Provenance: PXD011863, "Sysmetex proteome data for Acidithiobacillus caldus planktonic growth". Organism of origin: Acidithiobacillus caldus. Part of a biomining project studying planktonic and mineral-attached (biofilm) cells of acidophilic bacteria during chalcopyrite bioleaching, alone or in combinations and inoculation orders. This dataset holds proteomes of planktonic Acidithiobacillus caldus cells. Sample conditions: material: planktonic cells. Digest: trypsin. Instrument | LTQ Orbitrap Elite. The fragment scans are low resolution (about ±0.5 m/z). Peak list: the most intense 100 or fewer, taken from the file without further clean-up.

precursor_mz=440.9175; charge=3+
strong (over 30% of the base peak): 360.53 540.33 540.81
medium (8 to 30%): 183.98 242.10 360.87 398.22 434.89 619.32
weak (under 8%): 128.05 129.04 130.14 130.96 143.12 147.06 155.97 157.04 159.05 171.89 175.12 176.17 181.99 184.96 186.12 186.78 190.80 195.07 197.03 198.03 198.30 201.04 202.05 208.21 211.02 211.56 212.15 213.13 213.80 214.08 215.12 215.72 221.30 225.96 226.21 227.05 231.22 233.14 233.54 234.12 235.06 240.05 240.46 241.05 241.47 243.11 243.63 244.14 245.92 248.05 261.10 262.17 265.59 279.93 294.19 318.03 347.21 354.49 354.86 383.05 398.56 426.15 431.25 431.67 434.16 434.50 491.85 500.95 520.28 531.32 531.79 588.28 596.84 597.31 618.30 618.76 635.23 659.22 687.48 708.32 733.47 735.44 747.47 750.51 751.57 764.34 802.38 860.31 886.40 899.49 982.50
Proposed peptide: GALPPAKPTGQQR, probable
Mods: none
Elemental formula: C57H97N19O17
Theoretical neutral mass: 1319.7310 Da
Share of listed intensity explained: 56%
Backbone bonds with an ion: 5 of 12
Protein: Carboxysome shell protein (BAE27_10680, A0A1E7YL28)
Species: Acidithiobacillus caldus
Neutral mass: 1319.731 Da
Residues the ladder does not order: G1-A2, P5-K7, P8-G10, Q11-R13
Peaks accounted for: 242.10 b(3), 360.53 y(10) 3+, 398.22 y(11) 3+, 431.25 y(3), 491.85 y(9) 2+, 500.95 b(11)-H2O 2+, 531.32 y(10)-H2O 2+, 540.33 y(10) 2+, 596.84 y(11) 2+, 635.23 b(7)